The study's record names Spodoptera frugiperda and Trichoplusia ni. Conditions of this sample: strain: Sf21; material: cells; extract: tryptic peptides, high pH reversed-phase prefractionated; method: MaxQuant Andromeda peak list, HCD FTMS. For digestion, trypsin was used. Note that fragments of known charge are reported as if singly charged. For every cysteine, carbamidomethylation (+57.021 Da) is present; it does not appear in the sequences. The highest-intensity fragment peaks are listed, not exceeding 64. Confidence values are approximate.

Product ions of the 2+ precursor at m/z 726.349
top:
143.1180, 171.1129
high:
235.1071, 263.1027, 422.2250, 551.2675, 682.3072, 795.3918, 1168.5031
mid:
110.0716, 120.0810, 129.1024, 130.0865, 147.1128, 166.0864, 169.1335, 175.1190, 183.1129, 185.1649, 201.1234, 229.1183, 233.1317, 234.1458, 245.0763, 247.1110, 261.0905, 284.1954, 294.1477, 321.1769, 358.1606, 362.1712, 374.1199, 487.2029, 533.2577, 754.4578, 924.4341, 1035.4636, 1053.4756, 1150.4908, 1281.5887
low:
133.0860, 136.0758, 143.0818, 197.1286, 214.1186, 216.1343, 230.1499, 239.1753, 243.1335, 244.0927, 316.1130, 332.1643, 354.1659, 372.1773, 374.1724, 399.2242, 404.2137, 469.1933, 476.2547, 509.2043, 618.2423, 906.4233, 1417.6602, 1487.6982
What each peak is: 129.1024 -> y1-H2O, 130.0865 -> y1-NH3, 143.1180 -> a2, 147.1128 -> y1, 171.1129 -> b2, 201.1234 -> int(ID-CO), 216.1343 -> y2-H2O, 229.1183 -> int(ID), 234.1458 -> y2, 243.1335 -> int(EL), 245.0763 -> int(DE), 261.0905 -> int(ME), 284.1954 -> b3, 321.1769 -> y3, 354.1659 -> int(EEL-H2O), 358.1606 -> int(IDE), 372.1773 -> int(EEL), 374.1199 -> int(DEE), 374.1724 -> int(ELM), 399.2242 -> b4, 404.2137 -> y4-H2O, 422.2250 -> y4, 487.2029 -> int(IDEE), 533.2577 -> y5-H2O, 551.2675 -> y5, 682.3072 -> y6, 795.3918 -> y7, 906.4233 -> y8-H2O, 924.4341 -> y8, 1035.4636 -> y9-H2O, 1053.4756 -> y9, 1150.4908 -> y10-H2O, 1168.5031 -> y10, 1281.5887 -> y11
Leading candidate: AVIDEELMETSSK
Confidence: 0.99
Mods: none
Chemical formula: C60H102N14O25S
Cleavages seen: 11 of 12
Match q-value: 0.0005
Precursor neutral mass: 1450.683 Da
Order not fixed by the main ion series: A1-V2